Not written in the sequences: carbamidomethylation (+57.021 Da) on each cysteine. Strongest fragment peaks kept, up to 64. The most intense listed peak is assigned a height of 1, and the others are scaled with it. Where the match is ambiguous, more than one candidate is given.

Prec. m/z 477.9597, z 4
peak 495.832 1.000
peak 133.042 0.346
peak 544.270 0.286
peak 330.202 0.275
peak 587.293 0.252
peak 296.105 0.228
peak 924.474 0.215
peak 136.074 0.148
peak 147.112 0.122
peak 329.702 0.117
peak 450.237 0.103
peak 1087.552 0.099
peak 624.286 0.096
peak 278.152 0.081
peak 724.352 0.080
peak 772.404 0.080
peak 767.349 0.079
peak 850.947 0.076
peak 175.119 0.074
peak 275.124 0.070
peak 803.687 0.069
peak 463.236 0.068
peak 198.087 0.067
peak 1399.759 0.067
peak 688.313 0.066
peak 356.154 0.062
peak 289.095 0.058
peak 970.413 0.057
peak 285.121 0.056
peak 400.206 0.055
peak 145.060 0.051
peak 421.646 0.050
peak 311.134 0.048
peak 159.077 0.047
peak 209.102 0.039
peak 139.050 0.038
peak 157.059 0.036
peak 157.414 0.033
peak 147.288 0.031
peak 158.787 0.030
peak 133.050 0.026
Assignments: 147.11 y1 +K, 278.15 y2 +M, 450.24 y4 +AT, 587.29 y5 +H, 724.35 y6 +H, 924.47 y8 +SL, 544.27 y9 2+ +Y, 624.29 y10 2+ +C, 688.31 y12 2+ +GA, 767.35 y14 2+ +AS, 289.10 b3 +AGC, 133.04 imm. C(cam), 136.07 imm. Y
Peptide candidates:
  AGCSASGACYSLHHATMK [near certain, 99%]
Mods: only the fixed ones
Calculated monoisotopic mass: 1907.8077 Da
Error: +1.1 ppm
Matched intensity: 40%
Backbone bonds with an ion: 11 of 17
Protein's organism: Homo sapiens

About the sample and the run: Material from Homo sapiens was analysed. The proteins underwent trypsin digestion. Fragmentation method: HCD.